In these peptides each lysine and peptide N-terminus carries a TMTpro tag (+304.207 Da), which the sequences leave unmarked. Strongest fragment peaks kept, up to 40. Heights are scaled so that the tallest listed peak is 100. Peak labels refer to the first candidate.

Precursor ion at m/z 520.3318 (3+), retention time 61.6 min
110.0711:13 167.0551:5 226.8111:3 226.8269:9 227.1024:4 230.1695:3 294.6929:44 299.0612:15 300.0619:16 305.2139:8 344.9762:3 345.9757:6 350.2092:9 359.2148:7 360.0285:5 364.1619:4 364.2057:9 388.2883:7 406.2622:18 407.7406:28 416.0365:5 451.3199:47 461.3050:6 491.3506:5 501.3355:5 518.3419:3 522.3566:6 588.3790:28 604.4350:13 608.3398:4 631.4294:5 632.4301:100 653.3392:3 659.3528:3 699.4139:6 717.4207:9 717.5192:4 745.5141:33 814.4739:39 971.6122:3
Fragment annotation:
mz,ion
451.3199,y(1) +K
588.3790,y(2) +H
294.6929,y(2)++
717.4207,y(3) +E
359.2148,y(3)++
814.4739,y(4) +P
407.7406,y(4)++
406.2622,b(1) +T
632.4301,b(3) +LL
745.5141,b(4) +I
971.6122,b(6) +PE
699.4139,y(3)-H2O
350.2092,y(3)-H2O++
501.3355,b(2)-H2O
491.3506,a(2)
604.4350,a(3)
717.5192,a(4)
227.1024,internal PE
364.1619,internal PEH
110.0711,imm(H)
305.2139,tag ion
Possible sequences:
1. TLLIPEHK (0.99)
Modifications: only the fixed ones; Theoretical neutral mass: 1557.9740 Da; Mass error: -0.2 ppm; Matched intensity: 79%; Precursor neutral mass: 1557.974 Da; Stretches of unproven order: none

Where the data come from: Digestion: trypsin. The instrument was Orbitrap Fusion Lumos.